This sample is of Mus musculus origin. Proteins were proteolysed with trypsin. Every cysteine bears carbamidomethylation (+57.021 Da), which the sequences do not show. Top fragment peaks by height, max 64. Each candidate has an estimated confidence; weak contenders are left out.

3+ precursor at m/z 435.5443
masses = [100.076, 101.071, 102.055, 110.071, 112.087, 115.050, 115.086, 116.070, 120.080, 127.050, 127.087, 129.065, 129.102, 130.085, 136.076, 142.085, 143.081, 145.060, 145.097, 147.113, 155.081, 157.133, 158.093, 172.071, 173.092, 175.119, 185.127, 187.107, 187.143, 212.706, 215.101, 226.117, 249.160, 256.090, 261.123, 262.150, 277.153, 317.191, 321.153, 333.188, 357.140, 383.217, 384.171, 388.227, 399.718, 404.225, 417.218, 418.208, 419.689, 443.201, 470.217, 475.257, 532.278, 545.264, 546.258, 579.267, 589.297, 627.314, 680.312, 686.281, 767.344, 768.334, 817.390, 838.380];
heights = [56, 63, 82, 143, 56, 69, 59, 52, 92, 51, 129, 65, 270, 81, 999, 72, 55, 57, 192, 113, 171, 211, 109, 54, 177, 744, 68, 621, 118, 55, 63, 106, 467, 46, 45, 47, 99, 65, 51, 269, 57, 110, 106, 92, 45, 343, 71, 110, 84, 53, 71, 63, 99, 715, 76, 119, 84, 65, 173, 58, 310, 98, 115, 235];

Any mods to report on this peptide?
No, none to report.

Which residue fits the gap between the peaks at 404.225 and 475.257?
Taking the difference yields 71.032, in agreement with alanine (A), residue mass 71.037.

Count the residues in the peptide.
It contains 16 residues.

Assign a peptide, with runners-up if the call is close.
GSETLGGGGGGAAGTR (confidence 0.99)

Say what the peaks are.
175.119 is y1, 545.264 is b6, 404.225 is y4, 333.188 is y3, 817.390 is y11, 158.093 is y1-NH3, 532.278 is y6, 589.297 is y7, 102.055 is imm(E), 470.217 is b5-H2O, 475.257 is y5, 145.060 is b2, 357.140 is b4-H2O, 112.087 is imm(R-NH3), 172.071 is int. GGG, 127.050 is b2-H2O, 256.090 is b3-H2O

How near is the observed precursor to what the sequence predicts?
Calculation gives m/z 435.5445, hence an error of -0.4 ppm.